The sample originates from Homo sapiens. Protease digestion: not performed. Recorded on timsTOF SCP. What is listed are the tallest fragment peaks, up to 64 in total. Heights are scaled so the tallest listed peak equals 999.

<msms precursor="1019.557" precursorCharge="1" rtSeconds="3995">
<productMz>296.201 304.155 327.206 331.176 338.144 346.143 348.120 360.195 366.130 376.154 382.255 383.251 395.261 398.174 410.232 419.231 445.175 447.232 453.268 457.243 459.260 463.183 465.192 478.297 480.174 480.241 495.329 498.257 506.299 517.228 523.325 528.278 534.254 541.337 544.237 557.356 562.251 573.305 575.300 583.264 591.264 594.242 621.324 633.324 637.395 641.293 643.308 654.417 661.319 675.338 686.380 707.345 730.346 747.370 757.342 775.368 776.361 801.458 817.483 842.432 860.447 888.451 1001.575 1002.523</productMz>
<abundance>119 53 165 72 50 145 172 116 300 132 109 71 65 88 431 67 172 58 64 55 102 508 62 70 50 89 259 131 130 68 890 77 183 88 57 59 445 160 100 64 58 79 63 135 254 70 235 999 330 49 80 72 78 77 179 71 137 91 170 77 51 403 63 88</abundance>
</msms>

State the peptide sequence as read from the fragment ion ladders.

The uncharged mass of the precursor at m/z 1019.557 (1+) is 1018.550 Da.

Starting from a proton (1.007), the b series reads from the N-terminus:
b? 366.130: +365.123 = an unresolved gap
b? 463.183: +97.053 = P
b? 562.251: +99.068 = V
b? 661.319: +99.068 = V
b? 775.368: +114.049 = N
b? 888.451: +113.083 = L/I
Last b ion to whole peptide (MH+, less water): 113.10 = L/I

So far the sequence reads (365.123 Da)PVVNLL, with masses in place of the unread parts. Each L may be isoleucine.

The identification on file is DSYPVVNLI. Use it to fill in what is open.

DSY weighs 365.122, for the gap of 365.123.
The whole peptide comes to 1018.534 Da, against 1018.550 measured.

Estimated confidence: high, 99%
Identified fragments:
  296.201 PVV internal
  327.206 VNL internal
  360.195 YPV internal
  366.130 b3
  445.175 b4-18
  459.260 YPVV internal
  463.183 b4
  523.325 PVVNL internal
  534.254 a5
  544.237 b5-18
  562.251 b5
  633.324 a6
  637.395 y6-17
  643.308 b6-18
  654.417 y6
  661.319 b6
  747.370 a7
  775.368 b7
  817.483 y7
  860.447 a8
  888.451 b8
  1002.523 precursor-17